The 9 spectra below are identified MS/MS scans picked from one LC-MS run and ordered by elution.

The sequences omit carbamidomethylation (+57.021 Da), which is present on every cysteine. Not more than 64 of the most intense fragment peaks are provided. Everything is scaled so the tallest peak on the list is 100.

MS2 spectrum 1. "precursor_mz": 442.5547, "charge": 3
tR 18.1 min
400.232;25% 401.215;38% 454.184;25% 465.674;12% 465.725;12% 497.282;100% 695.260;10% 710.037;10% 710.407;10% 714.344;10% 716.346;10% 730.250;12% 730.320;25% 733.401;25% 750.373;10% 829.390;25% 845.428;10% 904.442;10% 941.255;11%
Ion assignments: [(497.28, "y4"), (400.23, "y3"), (730.32, "b6"), (829.39, "b7"), (710.41, "y6")]
First choice: LYHDSNVPPQR
ID confidence: fairly confident
Bond coverage: 4 of 10 | Protein match: transaldolase (LOC101500332, A0A1S2Z8A1) | Position in protein: 172-182

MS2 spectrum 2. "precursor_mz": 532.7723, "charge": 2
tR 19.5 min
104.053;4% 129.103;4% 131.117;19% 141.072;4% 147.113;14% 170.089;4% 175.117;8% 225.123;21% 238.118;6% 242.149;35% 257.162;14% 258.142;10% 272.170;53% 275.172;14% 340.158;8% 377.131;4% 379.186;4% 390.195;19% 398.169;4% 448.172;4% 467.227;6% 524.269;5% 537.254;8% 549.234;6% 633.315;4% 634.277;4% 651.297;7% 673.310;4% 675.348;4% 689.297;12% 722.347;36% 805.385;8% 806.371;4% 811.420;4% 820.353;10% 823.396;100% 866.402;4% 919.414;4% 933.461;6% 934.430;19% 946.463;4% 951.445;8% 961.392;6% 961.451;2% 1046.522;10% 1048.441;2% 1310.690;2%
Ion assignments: [(823.40, "y7"), (722.35, "y6"), (242.15, "b2"), (225.12, "b2-17"), (390.20, "y3"), (934.43, "y8-17"), (147.11, "y1"), (257.16, "y2-18"), (275.17, "y2"), (258.14, "y2-17"), (805.39, "y7-18"), (951.45, "y8"), (651.30, "y5"), (467.23, "y8-18^2"), (129.10, "y1-18"), (634.28, "y5-17"), (675.35, "b6"), (806.37, "y7-17")]
First choice: LQTANFDQK
ID confidence: confident
Bond coverage: 7 of 8 | Protein match: Chaperonin CPN60-2, mitochondrial-like (LOC101510250, A0A1S2XXJ3) | Position in protein: 460-468

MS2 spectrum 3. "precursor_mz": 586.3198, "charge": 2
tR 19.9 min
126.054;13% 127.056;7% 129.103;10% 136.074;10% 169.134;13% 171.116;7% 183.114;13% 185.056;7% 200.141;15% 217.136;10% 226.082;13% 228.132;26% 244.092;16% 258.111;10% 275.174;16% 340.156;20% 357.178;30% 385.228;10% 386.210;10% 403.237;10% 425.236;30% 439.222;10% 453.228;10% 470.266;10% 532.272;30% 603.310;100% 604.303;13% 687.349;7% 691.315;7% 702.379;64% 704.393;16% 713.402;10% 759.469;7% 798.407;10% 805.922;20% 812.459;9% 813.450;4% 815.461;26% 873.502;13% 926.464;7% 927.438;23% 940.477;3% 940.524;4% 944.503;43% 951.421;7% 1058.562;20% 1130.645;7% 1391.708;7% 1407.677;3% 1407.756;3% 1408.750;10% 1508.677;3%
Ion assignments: [(603.31, "y5"), (702.38, "y6"), (944.50, "y8"), (357.18, "b3"), (532.27, "y4"), (228.13, "b2"), (815.46, "y7"), (340.16, "b3-17"), (1058.56, "y9"), (244.09, "int. NE"), (275.17, "y2"), (200.14, "a2"), (226.08, "int. NE-18"), (129.10, "y1-18"), (258.11, "int. EQ"), (386.21, "y3-17"), (403.24, "y3"), (453.23, "b4-17"), (470.27, "b4")]
First choice: INELVAEQQK
ID confidence: confident
Bond coverage: 8 of 9 | Protein match: Structural maintenance of chromosomes protein (LOC101502088, A0A1S3DZP7) | Position in protein: 701-710

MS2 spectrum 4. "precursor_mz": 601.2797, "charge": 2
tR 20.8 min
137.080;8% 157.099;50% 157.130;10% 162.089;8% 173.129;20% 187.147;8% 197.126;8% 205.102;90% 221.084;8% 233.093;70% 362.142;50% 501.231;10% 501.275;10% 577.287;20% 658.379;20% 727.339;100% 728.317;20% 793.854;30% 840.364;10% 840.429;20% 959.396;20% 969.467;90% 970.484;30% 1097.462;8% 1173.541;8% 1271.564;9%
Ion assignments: [(727.34, "y6"), (205.10, "a2"), (969.47, "y8"), (233.09, "b2"), (362.14, "b3"), (840.43, "y7")]
First choice: TMEIYSNSTR
ID confidence: fairly confident
Bond coverage: 3 of 9 | Protein match: Replication factor C subunit 2 (LOC101510692, A0A1S2Z697) | Position in protein: 135-144

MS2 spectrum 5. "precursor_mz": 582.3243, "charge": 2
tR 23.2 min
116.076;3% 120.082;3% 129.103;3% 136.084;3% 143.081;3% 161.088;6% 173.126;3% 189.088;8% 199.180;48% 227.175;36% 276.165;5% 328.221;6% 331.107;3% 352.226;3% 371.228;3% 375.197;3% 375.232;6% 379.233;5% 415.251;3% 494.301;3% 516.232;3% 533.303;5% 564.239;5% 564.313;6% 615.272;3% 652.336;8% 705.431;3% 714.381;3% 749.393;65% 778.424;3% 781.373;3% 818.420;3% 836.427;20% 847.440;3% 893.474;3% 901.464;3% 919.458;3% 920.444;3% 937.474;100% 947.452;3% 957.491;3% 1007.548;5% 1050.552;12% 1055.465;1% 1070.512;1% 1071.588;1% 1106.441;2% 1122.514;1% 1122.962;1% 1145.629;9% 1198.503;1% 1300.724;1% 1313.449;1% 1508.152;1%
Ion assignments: [(937.47, "y8"), (749.39, "y6"), (199.18, "a2"), (227.18, "b2"), (836.43, "y7"), (1050.55, "y9"), (189.09, "int. TS"), (652.34, "y5"), (375.23, "y3"), (328.22, "b3"), (276.17, "y2"), (375.20, "y6^2"), (415.25, "b4"), (494.30, "b5-18"), (818.42, "y7-18"), (919.46, "y8-18"), (920.44, "y8-17")]
First choice: LLTSPNYVTR
ID confidence: confident
Bond coverage: 7 of 9 | Protein match: Calcium-binding protein 39 (LOC101509436, A0A1S2XA65) | Position in protein: 220-229

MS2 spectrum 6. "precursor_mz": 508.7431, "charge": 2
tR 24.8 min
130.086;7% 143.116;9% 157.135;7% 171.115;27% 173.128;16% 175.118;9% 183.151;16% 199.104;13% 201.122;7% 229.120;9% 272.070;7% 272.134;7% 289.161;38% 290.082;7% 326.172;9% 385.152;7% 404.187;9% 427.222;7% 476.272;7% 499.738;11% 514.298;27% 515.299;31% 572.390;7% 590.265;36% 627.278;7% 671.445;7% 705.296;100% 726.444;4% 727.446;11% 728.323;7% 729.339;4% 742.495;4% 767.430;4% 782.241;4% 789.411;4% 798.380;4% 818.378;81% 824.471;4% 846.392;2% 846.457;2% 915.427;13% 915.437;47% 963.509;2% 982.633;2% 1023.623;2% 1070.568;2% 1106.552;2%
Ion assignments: [(705.30, "y5"), (818.38, "y6"), (915.44, "y7"), (289.16, "y2"), (590.27, "y4"), (171.12, "a2"), (199.10, "b2"), (499.74, "p-18^2"), (175.12, "y1"), (229.12, "int. LD"), (326.17, "int. PLD"), (404.19, "y3"), (627.28, "int. PLDWD"), (201.12, "int. LD-28"), (272.13, "y2-17"), (427.22, "b4"), (728.32, "b6")]
First choice: TPLDWDNR
ID confidence: confident
Bond coverage: 7 of 7 | Protein match: Probable inactive receptor kinase At2g26730 (LOC101500693, A0A1S2YR13) | Position in protein: 434-441

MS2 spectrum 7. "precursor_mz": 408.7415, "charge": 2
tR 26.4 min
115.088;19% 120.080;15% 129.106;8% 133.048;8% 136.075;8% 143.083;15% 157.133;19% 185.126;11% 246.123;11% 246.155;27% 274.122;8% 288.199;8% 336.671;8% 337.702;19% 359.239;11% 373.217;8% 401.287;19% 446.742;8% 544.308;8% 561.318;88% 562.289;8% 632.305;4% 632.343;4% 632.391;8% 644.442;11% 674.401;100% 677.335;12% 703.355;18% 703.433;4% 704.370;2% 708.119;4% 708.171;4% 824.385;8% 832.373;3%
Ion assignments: [(674.40, "y5"), (561.32, "y4"), (115.09, "a2"), (337.70, "y5^2"), (401.29, "y3"), (143.08, "b2"), (274.12, "int. LC"), (288.20, "y2"), (373.22, "y6^2")]
First choice: AALCLLR
ID confidence: confident
Bond coverage: 5 of 6 | Protein match: AP-2 complex subunit alpha (LOC101491704, A0A1S2XG74) | Position in protein: 164-170

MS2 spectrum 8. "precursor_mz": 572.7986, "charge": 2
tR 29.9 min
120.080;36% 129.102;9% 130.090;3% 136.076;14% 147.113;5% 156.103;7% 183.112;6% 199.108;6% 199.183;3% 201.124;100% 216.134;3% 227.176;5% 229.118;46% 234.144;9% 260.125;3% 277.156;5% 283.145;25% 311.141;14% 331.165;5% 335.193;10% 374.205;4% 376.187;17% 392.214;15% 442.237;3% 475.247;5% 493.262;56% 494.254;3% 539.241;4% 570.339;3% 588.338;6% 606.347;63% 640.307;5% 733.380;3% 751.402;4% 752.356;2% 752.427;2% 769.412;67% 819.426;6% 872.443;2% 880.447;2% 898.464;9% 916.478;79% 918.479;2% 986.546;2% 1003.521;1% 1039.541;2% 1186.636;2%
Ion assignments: [(201.12, "a2"), (916.48, "y8"), (769.41, "y7"), (606.35, "y6"), (493.26, "y5"), (229.12, "b2"), (120.08, "immonium F"), (283.15, "int. FY-28"), (376.19, "b3"), (392.21, "y4"), (136.08, "immonium Y"), (311.14, "int. FY"), (335.19, "y3"), (898.46, "y8-18"), (129.10, "y1-18"), (234.14, "y2"), (588.34, "y6-18"), (147.11, "y1"), (277.16, "int. YI"), (475.25, "y5-18"), (374.21, "y4-18"), (751.40, "y7-18"), (216.13, "y2-18"), (260.13, "int. TGT")]
First choice: DIFYITGTSK
ID confidence: confident
Bond coverage: 8 of 9 | Protein match: Endoplasmin homolog (LOC101497414, A0A1S2Y4R8) | Position in protein: 570-579

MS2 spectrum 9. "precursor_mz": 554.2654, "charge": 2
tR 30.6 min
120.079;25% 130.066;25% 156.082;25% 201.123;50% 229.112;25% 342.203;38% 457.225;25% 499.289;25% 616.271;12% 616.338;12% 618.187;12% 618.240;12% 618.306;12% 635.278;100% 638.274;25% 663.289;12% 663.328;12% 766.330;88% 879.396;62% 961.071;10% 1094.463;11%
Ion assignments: [(635.28, "y5"), (766.33, "y6"), (879.40, "y7"), (201.12, "a2"), (342.20, "b3")]
First choice: DIIMVDDMR
ID confidence: fairly confident
Bond coverage: 3 of 8 | Protein match: Adenosylhomocysteinase (ahc, Q5DUG9) | Position in protein: 329-337

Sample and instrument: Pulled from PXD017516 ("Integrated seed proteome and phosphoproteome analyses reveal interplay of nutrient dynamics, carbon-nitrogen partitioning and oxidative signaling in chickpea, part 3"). Source organism: Cicer arietinum. Protease used: trypsin. For these measurements the instrument was TripleTOF 6600.